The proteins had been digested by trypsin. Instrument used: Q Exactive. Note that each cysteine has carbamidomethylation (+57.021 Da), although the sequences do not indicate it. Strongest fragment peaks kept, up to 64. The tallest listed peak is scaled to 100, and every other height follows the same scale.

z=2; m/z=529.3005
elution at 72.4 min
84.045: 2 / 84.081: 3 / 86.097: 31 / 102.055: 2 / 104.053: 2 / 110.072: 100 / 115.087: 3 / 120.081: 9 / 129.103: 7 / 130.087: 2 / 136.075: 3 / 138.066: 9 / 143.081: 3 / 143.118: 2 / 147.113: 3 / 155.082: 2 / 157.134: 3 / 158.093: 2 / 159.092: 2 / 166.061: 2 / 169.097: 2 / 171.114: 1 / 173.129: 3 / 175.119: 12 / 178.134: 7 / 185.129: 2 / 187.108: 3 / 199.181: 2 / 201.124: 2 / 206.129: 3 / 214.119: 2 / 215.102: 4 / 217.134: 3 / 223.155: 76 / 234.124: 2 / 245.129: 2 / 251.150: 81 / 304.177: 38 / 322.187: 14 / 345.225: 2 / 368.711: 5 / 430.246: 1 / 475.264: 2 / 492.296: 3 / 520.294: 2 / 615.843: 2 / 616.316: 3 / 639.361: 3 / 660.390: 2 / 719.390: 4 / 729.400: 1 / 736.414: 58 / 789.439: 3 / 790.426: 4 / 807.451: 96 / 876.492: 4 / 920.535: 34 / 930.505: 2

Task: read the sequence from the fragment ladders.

At charge 2+, a precursor m/z of 529.3005 gives a neutral mass of 1056.586 Da.

y series (read from the C-terminus; start 19.018, water plus a proton):
y1 175.119: +156.101 = R
y3 345.225: +170.106 = possibly A + V, or G + L/I (order not shown)
y4 492.296: +147.071 = F
y5 639.361: +147.065 = F
y6 736.414: +97.053 = P
y7 807.451: +71.037 = A
y8 920.535: +113.084 = L/I
Last y ion to whole peptide (MH+): 137.06 = H

For the b series, read from the N-terminus and start from a proton (1.007):
b2 251.150: +250.143 = possibly H + L/I (order not shown)
b3 322.187: +71.037 = A

Partial sequence: HLAPFF[gap 170.106]R. Read L as L or I.

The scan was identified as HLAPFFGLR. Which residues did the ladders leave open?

- GL: calculated 170.106, observed 170.106
Calculated mass 1056.587 Da; observed 1056.586 Da.

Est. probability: 0.99
Explained peaks: 175.119 (y1); 345.225 (y3); 492.296 (y4); 639.361 (y5); 736.414 (y6); 368.711 (y6^2); 807.451 (y7); 920.535 (y8); 251.150 (b2); 322.187 (b3); 158.093 (y1-NH3); 475.264 (y4-NH3); 719.390 (y6-NH3); 790.426 (y7-NH3); 304.177 (b3-H2O); 223.155 (a2); 520.294 (prec-H2O^2); 143.118 (int GL-CO); 157.134 (int LA-CO); 169.097 (int AP); 171.114 (int GL); 185.129 (int LA); 217.134 (int PF-CO); 245.129 (int PF); 86.097 (L/I immonium); 110.072 (H immonium); 120.081 (F immonium)